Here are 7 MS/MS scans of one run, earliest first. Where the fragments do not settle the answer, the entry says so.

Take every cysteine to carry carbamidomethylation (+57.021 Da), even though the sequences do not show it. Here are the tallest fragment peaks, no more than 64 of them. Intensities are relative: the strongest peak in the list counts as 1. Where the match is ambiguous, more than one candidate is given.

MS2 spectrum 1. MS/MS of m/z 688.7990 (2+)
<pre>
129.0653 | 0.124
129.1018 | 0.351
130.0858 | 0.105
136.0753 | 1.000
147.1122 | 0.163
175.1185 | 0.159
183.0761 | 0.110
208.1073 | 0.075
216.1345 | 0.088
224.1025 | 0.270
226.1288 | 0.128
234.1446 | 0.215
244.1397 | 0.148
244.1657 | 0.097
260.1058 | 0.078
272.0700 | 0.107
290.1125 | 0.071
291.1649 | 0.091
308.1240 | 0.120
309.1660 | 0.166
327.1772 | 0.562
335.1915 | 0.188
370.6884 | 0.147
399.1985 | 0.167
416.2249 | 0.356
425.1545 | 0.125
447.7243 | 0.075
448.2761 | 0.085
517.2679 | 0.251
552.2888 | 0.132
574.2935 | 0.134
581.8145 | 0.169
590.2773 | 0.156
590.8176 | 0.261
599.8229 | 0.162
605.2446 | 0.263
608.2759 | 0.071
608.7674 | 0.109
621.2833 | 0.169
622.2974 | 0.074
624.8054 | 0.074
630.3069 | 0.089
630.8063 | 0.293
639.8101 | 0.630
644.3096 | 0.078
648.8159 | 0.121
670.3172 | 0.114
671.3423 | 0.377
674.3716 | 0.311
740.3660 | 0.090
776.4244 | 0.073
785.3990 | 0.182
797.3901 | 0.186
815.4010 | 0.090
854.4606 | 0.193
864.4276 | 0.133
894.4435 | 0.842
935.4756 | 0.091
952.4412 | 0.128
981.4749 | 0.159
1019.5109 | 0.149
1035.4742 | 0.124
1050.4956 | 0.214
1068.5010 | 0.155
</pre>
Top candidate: RST(+79.97)PT(+79.97)PELTSK 0.80; RS(+79.97)TPT(+79.97)PELTSK 0.20
The fragments leave the site open.
Annotated peaks (top candidate): 129.1018 (y1-H2O) | 130.0858 (y1-NH3) | 147.1122 (y1) | 216.1345 (y2-H2O) | 226.1288 (b2-H2O) | 234.1446 (y2) | 244.1397 (b2) | 327.1772 (b3-H3PO4) | 335.1915 (y3) | 425.1545 (b3) | 448.2761 (y4) | 605.2446 (b5-H3PO4) | 639.8101 (precursor-H3PO4 2+) | 674.3716 (y6) | 854.4606 (y8-H3PO4) | 952.4412 (y8) | 1035.4742 (y9-H3PO4)

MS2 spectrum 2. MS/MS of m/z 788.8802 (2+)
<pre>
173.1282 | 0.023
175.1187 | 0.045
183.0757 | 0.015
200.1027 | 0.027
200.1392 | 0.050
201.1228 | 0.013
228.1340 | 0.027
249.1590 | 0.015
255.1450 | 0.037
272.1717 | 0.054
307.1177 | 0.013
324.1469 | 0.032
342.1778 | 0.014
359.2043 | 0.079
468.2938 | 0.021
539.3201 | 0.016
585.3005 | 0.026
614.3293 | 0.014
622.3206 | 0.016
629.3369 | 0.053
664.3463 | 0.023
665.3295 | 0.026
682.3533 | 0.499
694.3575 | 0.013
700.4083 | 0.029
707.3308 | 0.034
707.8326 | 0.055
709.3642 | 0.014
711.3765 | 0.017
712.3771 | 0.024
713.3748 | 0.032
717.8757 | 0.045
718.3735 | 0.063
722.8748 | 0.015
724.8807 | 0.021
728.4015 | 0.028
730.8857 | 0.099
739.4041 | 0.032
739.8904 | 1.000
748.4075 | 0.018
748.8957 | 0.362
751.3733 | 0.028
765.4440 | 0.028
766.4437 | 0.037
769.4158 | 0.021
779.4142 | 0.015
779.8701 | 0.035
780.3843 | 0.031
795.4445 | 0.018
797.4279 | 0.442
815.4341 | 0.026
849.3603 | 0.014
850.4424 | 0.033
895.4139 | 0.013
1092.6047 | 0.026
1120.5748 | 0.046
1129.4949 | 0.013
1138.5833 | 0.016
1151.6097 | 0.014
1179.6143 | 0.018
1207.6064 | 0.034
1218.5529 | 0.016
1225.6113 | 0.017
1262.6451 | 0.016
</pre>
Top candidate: AQTTARVS(+79.97)PPESPR 0.99
Annotated peaks: 175.1187 (y1) | 183.0757 (b2-NH3) | 200.1027 (b2) | 255.1450 (y2-NH3) | 272.1717 (y2) | 342.1778 (y3-NH3) | 359.2043 (y3) | 585.3005 (y5) | 629.3369 (b6) | 664.3463 (y6-H2O) | 665.3295 (y6-NH3) | 682.3533 (y6) | 700.4083 (a7) | 711.3765 (b7-NH3) | 728.4015 (b7) | 739.8904 (precursor-H3PO4 2+) | 751.3733 (y7-H3PO4) | 779.8701 (precursor-H2O 2+) | 797.4279 (b8-H3PO4) | 850.4424 (y8-H3PO4) | 1120.5748 (b11-H3PO4) | 1207.6064 (b12-H3PO4) | 1218.5529 (b11)

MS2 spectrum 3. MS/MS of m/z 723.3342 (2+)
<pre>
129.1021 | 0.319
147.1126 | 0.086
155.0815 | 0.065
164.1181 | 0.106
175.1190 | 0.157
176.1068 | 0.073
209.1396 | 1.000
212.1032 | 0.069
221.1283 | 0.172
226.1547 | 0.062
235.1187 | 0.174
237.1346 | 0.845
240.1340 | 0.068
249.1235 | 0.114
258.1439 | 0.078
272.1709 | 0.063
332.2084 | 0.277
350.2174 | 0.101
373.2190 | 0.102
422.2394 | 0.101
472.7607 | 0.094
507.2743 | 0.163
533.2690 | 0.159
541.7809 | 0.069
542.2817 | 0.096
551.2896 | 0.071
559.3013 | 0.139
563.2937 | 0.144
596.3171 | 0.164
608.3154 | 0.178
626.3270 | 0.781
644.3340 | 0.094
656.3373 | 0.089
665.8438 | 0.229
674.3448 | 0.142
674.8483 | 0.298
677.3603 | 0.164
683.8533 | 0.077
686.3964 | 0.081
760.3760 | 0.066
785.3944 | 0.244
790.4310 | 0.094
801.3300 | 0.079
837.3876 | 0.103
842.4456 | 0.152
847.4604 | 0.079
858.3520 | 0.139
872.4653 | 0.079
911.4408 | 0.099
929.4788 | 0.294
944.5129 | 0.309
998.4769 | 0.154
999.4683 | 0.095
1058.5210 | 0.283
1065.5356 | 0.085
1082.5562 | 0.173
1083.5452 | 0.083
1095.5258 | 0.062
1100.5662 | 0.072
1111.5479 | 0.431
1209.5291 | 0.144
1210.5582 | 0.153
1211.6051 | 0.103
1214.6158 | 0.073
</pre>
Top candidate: HVLSGS(+79.97)PEHFQK 0.90; HVLS(+79.97)GSPEHFQK 0.10
The fragments leave the site open.
Annotated peaks (top candidate): 129.1021 (y1-H2O) | 147.1126 (y1) | 209.1396 (a2) | 237.1346 (b2) | 258.1439 (y2-NH3) | 332.2084 (b3-H2O) | 350.2174 (b3) | 422.2394 (y3) | 559.3013 (y4) | 563.2937 (b6-H3PO4) | 674.3448 (precursor-H3PO4 2+) | 785.3944 (y6) | 911.4408 (y8-H3PO4) | 998.4769 (y9-H3PO4) | 1111.5479 (y10-H3PO4) | 1209.5291 (y10)

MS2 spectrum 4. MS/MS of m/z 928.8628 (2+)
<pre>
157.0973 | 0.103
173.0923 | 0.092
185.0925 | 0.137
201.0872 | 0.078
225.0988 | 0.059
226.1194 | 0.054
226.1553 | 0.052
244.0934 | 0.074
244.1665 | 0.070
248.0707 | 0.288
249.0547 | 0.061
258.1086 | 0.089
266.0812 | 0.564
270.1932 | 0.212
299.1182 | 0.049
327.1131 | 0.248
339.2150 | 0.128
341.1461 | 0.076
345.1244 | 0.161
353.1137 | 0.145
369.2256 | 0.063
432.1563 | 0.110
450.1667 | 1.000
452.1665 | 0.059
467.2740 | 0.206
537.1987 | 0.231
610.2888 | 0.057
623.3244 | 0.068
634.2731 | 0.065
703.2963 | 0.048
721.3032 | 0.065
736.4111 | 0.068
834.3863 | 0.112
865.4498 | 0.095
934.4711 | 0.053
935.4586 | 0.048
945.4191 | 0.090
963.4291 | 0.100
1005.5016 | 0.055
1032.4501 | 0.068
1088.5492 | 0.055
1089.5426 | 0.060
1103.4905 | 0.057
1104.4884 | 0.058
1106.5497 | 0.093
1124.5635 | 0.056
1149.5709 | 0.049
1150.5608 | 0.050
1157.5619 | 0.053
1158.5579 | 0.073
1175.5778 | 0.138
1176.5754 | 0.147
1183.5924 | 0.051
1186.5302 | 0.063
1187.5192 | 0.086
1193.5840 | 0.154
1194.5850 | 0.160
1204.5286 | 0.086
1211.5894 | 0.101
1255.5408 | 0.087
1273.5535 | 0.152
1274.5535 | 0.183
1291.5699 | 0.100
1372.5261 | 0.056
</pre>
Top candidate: RLS(+79.97)QS(+79.97)SLESATSPSCS 0.70; RLS(+79.97)QSS(+79.97)LESATSPSCS 0.25
The fragments leave the site open.
Annotated peaks (top candidate): 157.0973 (int. SP-CO) | 173.0923 (int. AT) | 185.0925 (int. SP) | 248.0707 (y2-H2O) | 266.0812 (y2) | 270.1932 (b2) | 327.1131 (int. PSC-H2O) | 339.2150 (b3-H3PO4) | 345.1244 (int. PSC) | 353.1137 (y3) | 432.1563 (y4-H2O) | 450.1667 (y4) | 467.2740 (b4-H3PO4) | 537.1987 (y5) | 634.2731 (b5-H3PO4) | 721.3032 (b6-H3PO4) | 834.3863 (b7-H3PO4) | 963.4291 (b8-H3PO4)

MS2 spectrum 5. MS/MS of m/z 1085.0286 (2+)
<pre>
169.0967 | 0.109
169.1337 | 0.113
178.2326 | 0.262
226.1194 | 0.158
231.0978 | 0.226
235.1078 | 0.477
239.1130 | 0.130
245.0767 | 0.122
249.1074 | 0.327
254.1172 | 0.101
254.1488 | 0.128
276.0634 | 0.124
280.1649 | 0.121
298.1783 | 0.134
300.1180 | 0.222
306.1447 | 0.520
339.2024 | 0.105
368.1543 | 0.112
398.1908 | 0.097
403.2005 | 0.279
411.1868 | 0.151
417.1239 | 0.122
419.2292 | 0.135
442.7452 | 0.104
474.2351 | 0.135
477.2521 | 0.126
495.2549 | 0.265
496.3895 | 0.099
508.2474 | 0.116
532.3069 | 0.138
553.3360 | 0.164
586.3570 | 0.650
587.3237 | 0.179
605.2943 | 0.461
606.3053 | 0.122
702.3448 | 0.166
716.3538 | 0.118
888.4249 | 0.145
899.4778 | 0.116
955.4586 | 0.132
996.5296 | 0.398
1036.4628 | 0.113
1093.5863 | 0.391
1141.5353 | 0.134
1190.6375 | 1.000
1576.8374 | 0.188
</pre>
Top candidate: GASPVT(+79.97)PSTTPPPPTDPQLTK 0.50; GAS(+79.97)PVTPSTTPPPPTDPQLTK 0.35
The fragments leave the site open.
Annotated peaks (top candidate): 339.2024 (int. PQL) | 411.1868 (int. PPTD) | 495.2549 (b6-H3PO4) | 586.3570 (y5) | 605.2943 (int. PPPPTD) | 899.4778 (y8) | 996.5296 (y9) | 1093.5863 (y10) | 1190.6375 (y11) | 1576.8374 (y15)

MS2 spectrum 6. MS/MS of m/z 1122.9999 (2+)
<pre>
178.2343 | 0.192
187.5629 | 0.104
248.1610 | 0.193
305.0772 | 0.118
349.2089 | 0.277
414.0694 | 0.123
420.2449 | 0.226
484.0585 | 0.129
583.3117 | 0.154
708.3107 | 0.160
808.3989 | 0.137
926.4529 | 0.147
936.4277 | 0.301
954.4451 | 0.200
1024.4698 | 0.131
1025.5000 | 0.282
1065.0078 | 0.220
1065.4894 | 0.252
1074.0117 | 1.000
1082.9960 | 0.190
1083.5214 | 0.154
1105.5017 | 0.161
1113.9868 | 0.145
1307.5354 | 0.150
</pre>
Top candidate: YTMSRS(+79.97)LDGEVGTGQYATTK 0.40; YTMS(+79.97)RSLDGEVGTGQYATTK 0.30; YT(+79.97)MSRSLDGEVGTGQYATTK 0.15
The fragments leave the site open.
Annotated peaks (top candidate): 248.1610 (y2) | 349.2089 (y3) | 420.2449 (y4) | 583.3117 (y5) | 708.3107 (b6-H3PO4) | 926.4529 (y9) | 936.4277 (b8-H3PO4) | 1074.0117 (precursor-H3PO4 2+) | 1113.9868 (precursor-H2O 2+)

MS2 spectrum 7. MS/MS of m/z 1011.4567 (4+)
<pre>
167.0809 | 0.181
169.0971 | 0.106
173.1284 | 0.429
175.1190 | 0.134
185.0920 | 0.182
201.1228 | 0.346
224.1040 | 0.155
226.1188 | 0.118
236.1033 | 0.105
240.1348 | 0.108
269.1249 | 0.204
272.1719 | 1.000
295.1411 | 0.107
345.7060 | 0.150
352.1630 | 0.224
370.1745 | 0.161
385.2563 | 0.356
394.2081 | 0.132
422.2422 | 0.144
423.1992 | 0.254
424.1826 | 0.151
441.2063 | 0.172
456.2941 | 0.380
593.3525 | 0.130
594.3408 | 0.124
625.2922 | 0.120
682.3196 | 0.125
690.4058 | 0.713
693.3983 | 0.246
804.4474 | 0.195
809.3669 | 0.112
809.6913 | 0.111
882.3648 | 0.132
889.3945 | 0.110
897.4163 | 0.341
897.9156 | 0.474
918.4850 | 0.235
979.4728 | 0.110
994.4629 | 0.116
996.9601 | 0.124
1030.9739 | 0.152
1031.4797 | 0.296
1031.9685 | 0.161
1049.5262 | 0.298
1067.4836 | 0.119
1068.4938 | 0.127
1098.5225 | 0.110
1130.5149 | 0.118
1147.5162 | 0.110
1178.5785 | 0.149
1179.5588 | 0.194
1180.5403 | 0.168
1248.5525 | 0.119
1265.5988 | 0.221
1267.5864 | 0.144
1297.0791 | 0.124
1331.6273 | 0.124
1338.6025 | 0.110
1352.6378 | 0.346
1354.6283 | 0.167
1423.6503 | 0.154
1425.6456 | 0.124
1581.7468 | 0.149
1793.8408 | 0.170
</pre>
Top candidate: TVVGPS(+79.97)VAPGNTAPSPSSPTS(+79.97)PTPDGTASSEMNNPHAIPR 0.30; TVVGPSVAPGNTAPS(+79.97)PSSPTS(+79.97)PTPDGTASSEMNNPHAIPR 0.15; TVVGPSVAPGNTAPSPSS(+79.97)PTS(+79.97)PTPDGTASSEMNNPHAIPR 0.10; TVVGPS(+79.97)VAPGNTAPSPSSPTSPT(+79.97)PDGTASSEMNNPHAIPR 0.10
The fragments leave the site open.
Annotated peaks (top candidate): 167.0809 (int. PS-H2O) | 169.0971 (int. AP) | 173.1284 (a2) | 175.1190 (y1) | 185.0920 (int. PS) | 201.1228 (b2) | 226.1188 (int. APG) | 269.1249 (int. PGN) | 272.1719 (y2) | 345.7060 (y6 2+) | 370.1745 (int. PGNT) | 385.2563 (y3) | 441.2063 (int. PGNTA) | 456.2941 (y4) | 593.3525 (y5) | 690.4058 (y6) | 693.3983 (b8-H3PO4) | 804.4474 (y7) | 897.4163 (y17 2+) | 897.9156 (y17 2+ M+1) | 918.4850 (y8) | 1030.9739 (y20-H3PO4 2+) | 1031.4797 (y20-H3PO4 2+ M+1) | 1049.5262 (y9) | 1178.5785 (y10) | 1265.5988 (y11) | 1352.6378 (y12) | 1581.7468 (y15)

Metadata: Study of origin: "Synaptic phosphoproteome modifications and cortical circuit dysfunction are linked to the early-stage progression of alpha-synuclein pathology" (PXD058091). Derived from Mus musculus. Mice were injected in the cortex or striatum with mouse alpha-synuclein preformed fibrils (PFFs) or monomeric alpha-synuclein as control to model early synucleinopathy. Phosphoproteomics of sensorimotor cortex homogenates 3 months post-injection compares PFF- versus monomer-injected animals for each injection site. Sample conditions: strain: C57; material: sensorimotor cortex homogenate; treatment: monomeric alpha-synuclein (control); time: 3 months post-injection; extract: phosphopeptide enrichment (PolyMAC). Proteins were digested with trypsin. Acquisition details: instrument Orbitrap Fusion Lumos, fragmentation HCD.